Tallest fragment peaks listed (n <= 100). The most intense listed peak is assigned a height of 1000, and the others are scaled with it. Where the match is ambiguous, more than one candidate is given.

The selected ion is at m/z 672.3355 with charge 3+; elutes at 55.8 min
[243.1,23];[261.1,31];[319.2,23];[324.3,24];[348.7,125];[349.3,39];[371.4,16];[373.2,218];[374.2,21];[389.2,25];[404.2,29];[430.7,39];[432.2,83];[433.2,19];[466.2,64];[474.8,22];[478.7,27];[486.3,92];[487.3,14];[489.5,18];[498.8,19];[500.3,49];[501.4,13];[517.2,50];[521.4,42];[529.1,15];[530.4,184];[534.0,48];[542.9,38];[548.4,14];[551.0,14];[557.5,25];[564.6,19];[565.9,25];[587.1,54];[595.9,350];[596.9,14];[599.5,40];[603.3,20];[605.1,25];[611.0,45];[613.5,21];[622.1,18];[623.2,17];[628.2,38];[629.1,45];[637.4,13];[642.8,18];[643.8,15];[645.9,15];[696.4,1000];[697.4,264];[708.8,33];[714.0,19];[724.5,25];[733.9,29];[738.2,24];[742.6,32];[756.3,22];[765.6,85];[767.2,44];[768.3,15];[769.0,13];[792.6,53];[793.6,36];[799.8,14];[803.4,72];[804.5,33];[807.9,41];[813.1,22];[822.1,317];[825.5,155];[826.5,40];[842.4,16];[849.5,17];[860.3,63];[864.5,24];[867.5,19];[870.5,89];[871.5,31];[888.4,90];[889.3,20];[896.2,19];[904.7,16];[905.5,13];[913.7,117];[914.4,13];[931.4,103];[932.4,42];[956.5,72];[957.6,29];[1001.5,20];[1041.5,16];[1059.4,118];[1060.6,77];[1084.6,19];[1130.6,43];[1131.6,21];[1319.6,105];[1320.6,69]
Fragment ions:
ion	m/z
y(3)	373.2
y(4)	486.3
y(5)	599.5
y(6)	696.4
y(6)^2	348.7
y(7)	825.5
y(8)	956.5
y(8)^2	478.7
y(9)^2	542.9
y(14)^2	792.6
y(16)^2	913.7
b(2)	319.2
b(3)	432.2
b(6)	803.4
b(7)	860.3
b(8)	931.4
b(8)^2	466.2
b(9)	1059.4
b(9)^2	530.4
b(10)^2	595.9
b(11)	1319.6
b(12)^2	708.8
b(13)^2	765.6
b(14)^2	822.1
b(15)^2	870.5
a(3)	404.2
y(3)+i	374.2
b(3)+i	433.2
y(4)+i	487.3
y(6)+i	697.4
b(6)+i	804.5
y(7)+i	826.5
b(8)+i	932.4
y(8)+i	957.6
b(9)+i	1060.6
b(11)+i	1320.6
Top candidate: [Acetyl]-M[Oxidation]EIKDQGAQMEPLLPTR
Reliability: secure
Calculated mass: 2013.9863 Da
Error: -0.8 ppm
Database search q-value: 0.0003
Observed mass: 2013.985 Da
Stretches of unproven order: K4-Q6, T16-R17

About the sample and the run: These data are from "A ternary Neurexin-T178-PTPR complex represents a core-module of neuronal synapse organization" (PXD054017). The study's record names Mus musculus and Rattus norvegicus. Sample details: material: brain membrane fraction; treatment: affinity purification with anti-TAFA2; method: Orbitrap Elite, CID top10. Protein cleavage by trypsin. The technique used to fragment the peptides was CID. Expect fragment mass errors of up to 0.5 m/z.